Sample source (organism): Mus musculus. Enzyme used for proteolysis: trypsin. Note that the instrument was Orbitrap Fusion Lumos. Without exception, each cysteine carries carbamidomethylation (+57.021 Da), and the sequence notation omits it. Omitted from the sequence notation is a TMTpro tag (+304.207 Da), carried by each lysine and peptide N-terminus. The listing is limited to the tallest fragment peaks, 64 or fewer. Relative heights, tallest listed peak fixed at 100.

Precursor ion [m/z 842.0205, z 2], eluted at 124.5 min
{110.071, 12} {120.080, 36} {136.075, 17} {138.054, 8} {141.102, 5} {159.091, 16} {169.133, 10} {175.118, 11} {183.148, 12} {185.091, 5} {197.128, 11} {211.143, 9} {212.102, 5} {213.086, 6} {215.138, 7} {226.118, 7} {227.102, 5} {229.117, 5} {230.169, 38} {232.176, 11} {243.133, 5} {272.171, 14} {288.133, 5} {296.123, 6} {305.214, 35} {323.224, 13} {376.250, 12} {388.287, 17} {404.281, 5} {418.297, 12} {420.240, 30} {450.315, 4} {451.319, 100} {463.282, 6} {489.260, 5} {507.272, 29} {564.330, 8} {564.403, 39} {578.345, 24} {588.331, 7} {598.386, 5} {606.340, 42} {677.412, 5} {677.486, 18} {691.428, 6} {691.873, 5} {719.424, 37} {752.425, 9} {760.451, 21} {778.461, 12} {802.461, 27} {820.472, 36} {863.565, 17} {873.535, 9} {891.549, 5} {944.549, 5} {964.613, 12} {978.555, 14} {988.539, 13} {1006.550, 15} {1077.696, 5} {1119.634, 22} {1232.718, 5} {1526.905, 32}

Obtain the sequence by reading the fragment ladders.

The neutral mass is 1682.026 Da for the 2+ precursor at m/z 842.0205.

In the y series, reading runs from the C-terminus and begins at water plus a proton (19.018):
y1 451.319: +432.301 = K(+304.21)
y2 564.403: +113.084 = L/I
y3 677.486: +113.083 = L/I
y4 863.565: +186.079 = W
y5 964.613: +101.048 = T
y6 1077.696: +113.083 = L/I
Spacing between the final y ion and MH+: 605.34 = a gap, left open

b ions in order from the N-terminus, measured from a proton (1.007):
b1 420.240: +419.233 = D with the terminal +304.21
b2 507.272: +87.032 = S
b3 606.340: +99.068 = V
b4 719.424: +113.084 = L/I
b5 820.472: +101.048 = T
b6 1006.550: +186.078 = W
b7 1119.634: +113.084 = L/I
b8 1232.718: +113.084 = L/I
The whole peptide (MH+ - H2O) lies 432.31 above the last b ion, matching K(+304.21)

The peptide comes out as DSVLTWLLK, calculated mass 1682.026 Da. Note that the steps do not separate L from I.

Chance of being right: 99%
What each peak is:
451.319 → y1
606.340 → b3
564.403 → y2
719.424 → b4
820.472 → b5
305.214 → cleaved tag
420.240 → b1
507.272 → b2
802.461 → b5-H2O
578.345 → a3
1119.634 → b7
677.486 → y3
863.565 → y4
159.091 → Imm-W
1006.550 → b6
978.555 → a6
988.539 → b6-H2O
964.613 → y5
197.128 → internal-LT-H2O
215.138 → internal-LT
588.331 → b3-H2O
691.428 → a4
1077.696 → y6
288.133 → internal-TW
1232.718 → b8
489.260 → b2-H2O